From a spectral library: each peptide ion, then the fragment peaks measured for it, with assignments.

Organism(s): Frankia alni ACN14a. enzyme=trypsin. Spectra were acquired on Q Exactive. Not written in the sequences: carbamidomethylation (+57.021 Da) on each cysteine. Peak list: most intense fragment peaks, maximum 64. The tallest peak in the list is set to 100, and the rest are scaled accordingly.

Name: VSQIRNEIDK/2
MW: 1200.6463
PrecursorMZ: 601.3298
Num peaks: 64
84.082 38 immonium K-NH3
86.097 25 immonium L/I
101.071 21 immonium Q
102.055 11 immonium E
110.072 16
129.102 66 y1-H2O
130.086 40 y1-NH3
147.113 100 y1
158.092 7
159.113 19 a2
175.119 65
186.124 11
187.108 15 b2
204.134 68
226.118 12
229.093 35
244.129 11 y2-H2O
253.166 9
260.197 9
261.151 12
262.139 73 y2
272.173 19
275.147 17
275.650 17
288.202 33
297.154 9 b3-H2O
314.181 13
319.162 16
339.670 20
340.170 31
342.177 53
375.223 16 y3
389.706 11
390.203 18
403.229 20
508.281 14 y8^2
551.794 43 y9^2
567.367 7
584.348 35 b5
591.839 17
592.320 42 precursor-H2O^2
639.400 12
774.409 8 y6
798.409 21
799.422 13
811.483 11
827.436 63 b7
854.526 10
882.524 10
887.488 9 y7
931.418 18
940.523 42 b8
950.465 8
956.478 12
996.546 10
997.550 49 y8-H2O
1015.554 12 y8
1021.509 7
1022.503 9
1054.569 13
1055.551 59 b9
1073.561 10
1085.566 8 y9-NH3
1102.573 9 y9
Assignment confidence: 99%

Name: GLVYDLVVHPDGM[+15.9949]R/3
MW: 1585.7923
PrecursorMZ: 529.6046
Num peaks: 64
110.072 21 immonium H
120.081 15
129.102 7
136.076 33 immonium Y
143.118 100 a2
147.113 5
171.113 61 b2
171.149 23 VV-CO internal
175.119 24 y1
185.165 9 LV-CO internal
199.144 9 VV internal
201.123 8 DL-CO internal
213.160 7 LV internal
219.113 8
225.160 13
229.118 12 DL internal
230.127 5
235.144 20 VY-CO internal
237.135 10 VH internal
263.140 6 VY internal
270.181 17 b3
279.097 20 YD internal
315.178 16 y3-CH4SO
328.186 18 DLV internal
332.661 9 y6-CH4SO^2
364.661 18 y6^2
378.166 23 VYD internal
379.175 19 y3
392.181 31 YDL internal
414.194 8 y7^2
427.257 6 DLVV internal
463.255 8
463.729 8 y8^2
488.270 9 y9-CH4SO^2
491.250 22 LVYD internal
520.271 11 y9^2
527.257 40 y5-CH4SO
534.770 5
545.787 9 y10-CH4SO^2
577.786 16 y10^2
584.806 5
590.321 9
591.254 52 y5
619.818 5
620.325 8
627.316 9 y11-CH4SO^2
627.820 10 y11-CH4SO^2 13C
655.316 5
659.317 19 y11^2
664.316 34 y6-CH4SO
675.401 7
676.849 6 y12-CH4SO^2
693.360 13
693.859 30
708.853 5 y12^2
709.366 7
727.376 8
728.309 33 y6
743.391 5
763.384 28 y7-CH4SO
788.488 5
827.381 23 y7
862.451 10 y8-CH4SO
926.448 6 y8
Assignment confidence: 99%